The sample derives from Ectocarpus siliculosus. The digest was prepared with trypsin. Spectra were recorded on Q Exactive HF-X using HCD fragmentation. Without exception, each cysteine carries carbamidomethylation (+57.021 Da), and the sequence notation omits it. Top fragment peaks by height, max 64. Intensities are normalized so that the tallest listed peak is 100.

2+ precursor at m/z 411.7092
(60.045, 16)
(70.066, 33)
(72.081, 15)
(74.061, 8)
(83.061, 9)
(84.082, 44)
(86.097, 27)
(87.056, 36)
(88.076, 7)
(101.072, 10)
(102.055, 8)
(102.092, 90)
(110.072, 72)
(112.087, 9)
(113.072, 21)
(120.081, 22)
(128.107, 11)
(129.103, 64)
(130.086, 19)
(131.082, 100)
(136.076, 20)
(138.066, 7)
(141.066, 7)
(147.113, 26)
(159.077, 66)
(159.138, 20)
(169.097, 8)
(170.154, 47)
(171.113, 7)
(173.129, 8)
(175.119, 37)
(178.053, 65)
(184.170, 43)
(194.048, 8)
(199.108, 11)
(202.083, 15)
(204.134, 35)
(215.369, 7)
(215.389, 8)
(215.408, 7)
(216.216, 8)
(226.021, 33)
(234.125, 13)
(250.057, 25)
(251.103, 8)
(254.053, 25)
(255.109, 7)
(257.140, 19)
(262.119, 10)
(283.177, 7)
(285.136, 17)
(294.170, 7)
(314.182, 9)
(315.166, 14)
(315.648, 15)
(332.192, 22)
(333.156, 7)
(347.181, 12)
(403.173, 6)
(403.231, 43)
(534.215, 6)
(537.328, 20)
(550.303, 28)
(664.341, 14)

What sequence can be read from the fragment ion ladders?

The precursor at m/z 411.7092 with charge 2+ has a neutral mass of 821.404 Da.

For the y series, read from the C-terminus and start from water plus a proton (19.018):
y1 147.113: +128.095 = K
y2 204.134: +57.021 = G
y3 332.192: +128.058 = Q
y4 403.231: +71.039 = A
y5 550.303: +147.072 = F
y6 664.341: +114.038 = N
From the final y ion to the full peptide (MH+): 158.07 = a mass that would fit A + S, or G + T

What the steps support is <gap 158.07>NFAQGK; they leave the rest open.

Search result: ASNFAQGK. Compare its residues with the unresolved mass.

158.07 Da is AS, whose residues add up to 158.069.
Calculated mass 821.403 Da; observed 821.404 Da.

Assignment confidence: 99%
Peak labels:
m/z 147.113: y1
m/z 204.134: y2
m/z 332.192: y3
m/z 403.231: y4
m/z 550.303: y5
m/z 664.341: y6
m/z 159.077: b2
m/z 129.103: y1-H2O
m/z 130.086: y1-NH3
m/z 314.182: y3-H2O
m/z 315.166: y3-NH3
m/z 141.066: b2-H2O
m/z 255.109: b3-H2O
m/z 131.082: a2
m/z 333.156: internal-NFA
m/z 60.045: immonium S
m/z 84.082: immonium K-NH3
m/z 87.056: immonium N
m/z 101.072: immonium Q
m/z 120.081: immonium F